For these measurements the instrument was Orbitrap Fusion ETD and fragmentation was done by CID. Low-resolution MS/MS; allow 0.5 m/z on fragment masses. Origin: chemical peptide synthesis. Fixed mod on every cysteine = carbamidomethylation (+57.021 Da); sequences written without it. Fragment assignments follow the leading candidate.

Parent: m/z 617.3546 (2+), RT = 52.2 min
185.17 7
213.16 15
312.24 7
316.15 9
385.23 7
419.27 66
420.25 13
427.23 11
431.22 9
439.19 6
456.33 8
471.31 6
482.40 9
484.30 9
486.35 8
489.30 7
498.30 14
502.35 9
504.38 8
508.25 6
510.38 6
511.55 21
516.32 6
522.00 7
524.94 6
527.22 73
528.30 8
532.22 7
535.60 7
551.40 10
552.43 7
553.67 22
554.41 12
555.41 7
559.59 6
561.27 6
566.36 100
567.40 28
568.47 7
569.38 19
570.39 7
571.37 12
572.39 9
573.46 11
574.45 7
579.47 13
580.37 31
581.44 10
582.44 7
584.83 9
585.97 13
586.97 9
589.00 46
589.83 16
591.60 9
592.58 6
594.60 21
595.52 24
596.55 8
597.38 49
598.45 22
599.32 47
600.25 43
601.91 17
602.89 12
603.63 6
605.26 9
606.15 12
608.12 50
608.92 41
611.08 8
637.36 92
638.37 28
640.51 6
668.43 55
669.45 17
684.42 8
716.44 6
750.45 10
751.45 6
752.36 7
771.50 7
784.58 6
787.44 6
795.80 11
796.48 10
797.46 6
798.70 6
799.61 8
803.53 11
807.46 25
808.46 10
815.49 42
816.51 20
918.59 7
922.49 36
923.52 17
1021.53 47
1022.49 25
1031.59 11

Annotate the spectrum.
y(3) +PFR 419.27, y(4) +F 566.36, y(5) +A 637.36, y(6) +I 750.45, y(7) +G 807.46, y(8) +D 922.49, y(9) +V 1021.53, b(2) +VI 213.16, b(3) +V 312.24, b(4) +D 427.23, b(5) +G 484.30, b(6) +I 597.38, b(7) +A 668.43, b(8) +F 815.49, b(6)-H2O 579.47, a(2) 185.17, a(5) 456.33, a(6) 569.38, a(8) 787.44, a(10) 1031.59, parent-H2O^2 608.12, y(3) isotope 420.25, y(4) isotope 567.40, b(6) isotope 598.45, y(5) isotope 638.37, b(7) isotope 669.45, y(6) isotope 751.45, y(7) isotope 808.46, b(8) isotope 816.51, y(8) isotope 923.52, y(9) isotope 1022.49

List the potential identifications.
  VIVDGIAFPFR, probability 99%

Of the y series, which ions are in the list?
y3, y4, y5, y6, y7, y8 and y9.

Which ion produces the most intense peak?
The ion y(4) gives the peak at m/z 566.36; it corresponds to the last 4 residues (FPFR), charge 1+.